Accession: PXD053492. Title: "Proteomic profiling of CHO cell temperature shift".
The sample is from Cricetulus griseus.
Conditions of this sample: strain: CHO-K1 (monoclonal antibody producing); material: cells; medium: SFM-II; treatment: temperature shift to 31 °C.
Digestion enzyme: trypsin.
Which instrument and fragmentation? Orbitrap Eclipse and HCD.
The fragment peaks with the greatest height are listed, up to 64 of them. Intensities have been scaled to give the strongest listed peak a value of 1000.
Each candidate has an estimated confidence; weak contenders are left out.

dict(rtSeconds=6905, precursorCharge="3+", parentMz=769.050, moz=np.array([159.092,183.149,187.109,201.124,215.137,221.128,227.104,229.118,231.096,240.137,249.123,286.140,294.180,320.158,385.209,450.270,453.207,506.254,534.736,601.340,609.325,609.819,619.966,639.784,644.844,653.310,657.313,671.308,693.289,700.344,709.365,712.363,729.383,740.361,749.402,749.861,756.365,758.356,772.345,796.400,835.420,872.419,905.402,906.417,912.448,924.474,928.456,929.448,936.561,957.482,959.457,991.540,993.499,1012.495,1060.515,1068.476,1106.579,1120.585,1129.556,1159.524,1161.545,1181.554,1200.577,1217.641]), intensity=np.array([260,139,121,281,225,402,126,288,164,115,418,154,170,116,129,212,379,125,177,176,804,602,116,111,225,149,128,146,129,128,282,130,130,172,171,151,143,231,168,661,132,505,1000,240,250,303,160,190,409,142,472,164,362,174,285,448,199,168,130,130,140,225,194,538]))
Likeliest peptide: SIHSLDSLASLLYPGC[Carbamidomethyl]DTLDK
Reliability: strong
Modified residues: carbamidomethylation on C16
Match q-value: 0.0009
Neutral mass: 2304.128 Da
Residues the ladder does not order: S1-I2, H3-S7, L8-A9, G15-K21
Assigned peaks: 905.402 is y8 | 453.207 is y8²⁺ | 1068.476 is y9 | 534.736 is y9²⁺ | 1181.554 is y10 | 201.124 is b2 | 740.361 is b7 | 924.474 is b9 | 506.254 is b10²⁺ | 749.402 is b14²⁺ | 835.420 is b8-H2O | 993.499 is b10-H2O | 1106.579 is b11-H2O | 712.363 is a7